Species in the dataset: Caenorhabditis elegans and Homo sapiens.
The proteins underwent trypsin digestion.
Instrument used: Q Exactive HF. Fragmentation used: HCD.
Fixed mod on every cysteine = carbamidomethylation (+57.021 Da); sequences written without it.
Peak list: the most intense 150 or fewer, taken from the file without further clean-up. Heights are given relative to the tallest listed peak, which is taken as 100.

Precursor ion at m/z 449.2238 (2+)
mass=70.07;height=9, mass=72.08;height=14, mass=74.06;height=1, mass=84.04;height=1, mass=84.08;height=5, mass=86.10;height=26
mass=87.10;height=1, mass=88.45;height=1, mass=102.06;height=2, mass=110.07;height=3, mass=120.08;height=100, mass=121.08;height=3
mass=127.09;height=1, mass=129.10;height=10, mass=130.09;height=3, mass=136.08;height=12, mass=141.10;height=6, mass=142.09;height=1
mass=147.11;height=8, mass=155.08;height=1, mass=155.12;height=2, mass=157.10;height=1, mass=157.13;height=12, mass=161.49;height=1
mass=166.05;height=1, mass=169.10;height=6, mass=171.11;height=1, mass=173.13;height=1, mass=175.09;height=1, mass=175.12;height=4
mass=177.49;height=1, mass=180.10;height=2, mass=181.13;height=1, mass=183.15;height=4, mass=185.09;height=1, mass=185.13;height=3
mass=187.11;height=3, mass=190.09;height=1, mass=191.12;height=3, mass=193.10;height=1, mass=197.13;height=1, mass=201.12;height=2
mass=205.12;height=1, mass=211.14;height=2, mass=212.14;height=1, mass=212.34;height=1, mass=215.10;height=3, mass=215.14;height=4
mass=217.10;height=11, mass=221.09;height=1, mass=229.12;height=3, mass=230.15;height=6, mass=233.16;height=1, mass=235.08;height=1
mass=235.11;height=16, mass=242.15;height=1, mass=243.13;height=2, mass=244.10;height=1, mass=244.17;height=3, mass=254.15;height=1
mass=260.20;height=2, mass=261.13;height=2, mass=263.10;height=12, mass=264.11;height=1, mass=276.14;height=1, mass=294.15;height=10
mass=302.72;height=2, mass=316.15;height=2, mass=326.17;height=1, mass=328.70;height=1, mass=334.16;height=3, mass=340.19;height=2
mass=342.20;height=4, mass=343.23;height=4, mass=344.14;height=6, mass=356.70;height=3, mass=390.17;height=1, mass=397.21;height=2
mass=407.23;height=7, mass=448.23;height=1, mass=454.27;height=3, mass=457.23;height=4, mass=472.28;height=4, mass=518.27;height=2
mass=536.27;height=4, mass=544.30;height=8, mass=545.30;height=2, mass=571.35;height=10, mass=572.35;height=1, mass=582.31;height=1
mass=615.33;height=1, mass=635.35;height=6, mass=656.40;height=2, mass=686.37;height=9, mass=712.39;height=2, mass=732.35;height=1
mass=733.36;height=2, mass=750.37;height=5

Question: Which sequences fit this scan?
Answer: FDVELM(ox)K, probability 99%

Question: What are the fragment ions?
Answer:
y1: 147.11
y2: 294.15
y3: 407.23
y4: 536.27
y6: 750.37
b2: 263.10
y1-H2O: 129.10
y1-NH3: 130.09
y2-CH4SO: 230.15
y2-H2O: 276.14
y3-CH4SO: 343.23
y4-CH4SO: 472.28
y4-H2O: 518.27
y5-CH4SO: 571.35
y6-CH4SO: 686.37
a2: 235.11
DV-CO internal: 187.11
VE-CO internal: 201.12
DV internal: 215.10
EL-CO internal: 215.14
VE internal: 229.12
EL internal: 243.13
LM(ox) internal: 261.13
VEL internal: 342.20
DVE internal: 344.14
ELM(ox) internal: 390.17
DVEL internal: 457.23
imm(V): 72.08
imm(E-H2O): 84.04
imm(K-NH3): 84.08
imm(L/I): 86.10
imm(E): 102.06
imm(F): 120.08
imm(L/I) 13C: 87.10
imm(F) 13C: 121.08
b2 13C: 264.11
y5-CH4SO 13C: 572.35